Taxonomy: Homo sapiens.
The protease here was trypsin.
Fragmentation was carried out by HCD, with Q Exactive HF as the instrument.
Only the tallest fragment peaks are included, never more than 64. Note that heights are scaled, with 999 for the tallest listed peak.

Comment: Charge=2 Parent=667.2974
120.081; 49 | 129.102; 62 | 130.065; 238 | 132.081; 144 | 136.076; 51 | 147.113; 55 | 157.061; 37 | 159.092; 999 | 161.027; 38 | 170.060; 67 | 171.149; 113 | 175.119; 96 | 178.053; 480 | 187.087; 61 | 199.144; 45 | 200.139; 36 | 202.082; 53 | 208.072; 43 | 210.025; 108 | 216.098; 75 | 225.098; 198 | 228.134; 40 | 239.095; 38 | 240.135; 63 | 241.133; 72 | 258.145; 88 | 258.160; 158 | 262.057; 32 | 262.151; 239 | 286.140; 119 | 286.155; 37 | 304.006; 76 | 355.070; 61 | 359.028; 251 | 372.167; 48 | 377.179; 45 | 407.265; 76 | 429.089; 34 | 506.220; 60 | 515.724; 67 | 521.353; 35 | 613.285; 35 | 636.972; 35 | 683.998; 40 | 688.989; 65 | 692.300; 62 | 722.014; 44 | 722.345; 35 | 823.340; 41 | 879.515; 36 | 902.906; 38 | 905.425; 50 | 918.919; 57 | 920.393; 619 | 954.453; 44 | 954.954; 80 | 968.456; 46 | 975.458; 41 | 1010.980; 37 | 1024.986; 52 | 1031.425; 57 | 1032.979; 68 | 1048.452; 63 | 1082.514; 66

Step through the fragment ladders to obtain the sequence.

A neutral mass of 1332.580 Da follows from the precursor at m/z 667.2974 with charge 2+.

y ions, from the C-terminus, starting at water plus a proton (19.018):
y1 175.119: +156.101 = R
y2 262.151: +87.032 = S
y3 377.179: +115.028 = D
y4 506.220: +129.041 = E
y5 692.300: +186.080 = W
y6 823.340: +131.040 = M
y7 920.393: +97.053 = P
y8 1048.452: +128.059 = Q
Step from the last y ion to MH+: 285.14 = possibly E + R, or V + W

Sequence with mass gaps: <gap 285.14>QPMWEDSR.

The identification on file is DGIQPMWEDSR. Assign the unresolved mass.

The gap of 285.14 is DGI, calculated 285.132.
Calculated mass 1332.577 Da; observed 1332.580 Da.

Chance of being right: 99%
Explained peaks: 159.092 -> imm W | 175.119 -> y1 | 258.145 -> a3 | 262.151 -> y2 | 286.140 -> b3 | 377.179 -> y3 | 506.220 -> y4 | 515.724 -> y8-H2O++ | 692.300 -> y5 | 823.340 -> y6 | 920.393 -> y7 | 1031.425 -> y8-NH3 | 1048.452 -> y8